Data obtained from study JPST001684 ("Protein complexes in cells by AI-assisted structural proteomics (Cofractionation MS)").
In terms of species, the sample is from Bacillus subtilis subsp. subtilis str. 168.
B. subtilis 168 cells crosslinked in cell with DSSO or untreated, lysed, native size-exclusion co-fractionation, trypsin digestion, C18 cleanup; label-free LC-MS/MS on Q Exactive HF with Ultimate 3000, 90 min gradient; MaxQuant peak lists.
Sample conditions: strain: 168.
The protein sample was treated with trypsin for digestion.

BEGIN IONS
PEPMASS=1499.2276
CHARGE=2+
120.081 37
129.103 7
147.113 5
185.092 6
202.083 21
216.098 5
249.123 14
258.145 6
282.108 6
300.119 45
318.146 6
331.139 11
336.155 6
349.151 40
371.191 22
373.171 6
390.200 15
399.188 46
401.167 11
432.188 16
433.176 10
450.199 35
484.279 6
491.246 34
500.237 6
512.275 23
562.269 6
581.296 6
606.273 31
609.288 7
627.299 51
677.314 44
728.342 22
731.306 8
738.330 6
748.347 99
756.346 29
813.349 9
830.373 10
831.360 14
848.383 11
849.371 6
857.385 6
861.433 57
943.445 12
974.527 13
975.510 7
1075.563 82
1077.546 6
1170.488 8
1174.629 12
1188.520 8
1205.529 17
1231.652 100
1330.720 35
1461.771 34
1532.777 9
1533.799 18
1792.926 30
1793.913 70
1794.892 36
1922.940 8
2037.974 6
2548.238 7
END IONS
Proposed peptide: NSFTPSDVLDEPYAMVGVTIIAADTNEK
Confidence: 99%
Elemental formula: C131H205N31O47S; Monoisotopic mass: 2996.4325 Da; Protein match: Uncharacterized protein YvbT (yvbT, O32254); Organism: Bacillus subtilis; Precursor neutral mass: 2996.441 Da; Order taken from the database: N1-S2, P5-V8, L9-E11, P12-Y13, N26-E27
Peak labels: imm. F at 120.08 | y1-H2O+ at 129.10 | y1+ at 147.11 | internal-PS at 185.09 | b2+ at 202.08 | internal-TN at 216.10 | internal-FT at 249.12 | y2-H2O+ at 258.15 | internal-PSD-H2O at 282.11 | internal-PSD at 300.12 | internal-SFT-H2O at 318.15 | b3-H2O+ at 331.14 | internal-SFT at 336.16 | b3+ at 349.15 | internal-IAAD at 371.19 | y3-NH3+ at 373.17 | y3+ at 390.20 | internal-PSDV at 399.19 | internal-TPSD at 401.17 | b4-H2O+ at 432.19 | b4-NH3+ at 433.18 | b4+ at 450.20 | y4+ at 491.25 | internal-PSDVL at 512.28 | internal-PYAMV at 562.27 | y5+ at 606.27 | internal-PSDVLD at 627.30 | y6+ at 677.31 | b7-H2O+ at 731.31 | y7+ at 748.35 | b8-H2O+ at 830.37 | b8-NH3+ at 831.36 | b8+ at 848.38 | y8+ at 861.43 | b9-H2O+ at 943.45 | y9+ at 974.53 | y10+ at 1075.56 | y11+ at 1174.63 | b11-NH3+ at 1188.52 | b11+ at 1205.53 | y12+ at 1231.65 | y13+ at 1330.72 | y14+ at 1461.77 | y15+ at 1532.78 | y17+ at 1792.93 | y24+ at 2548.24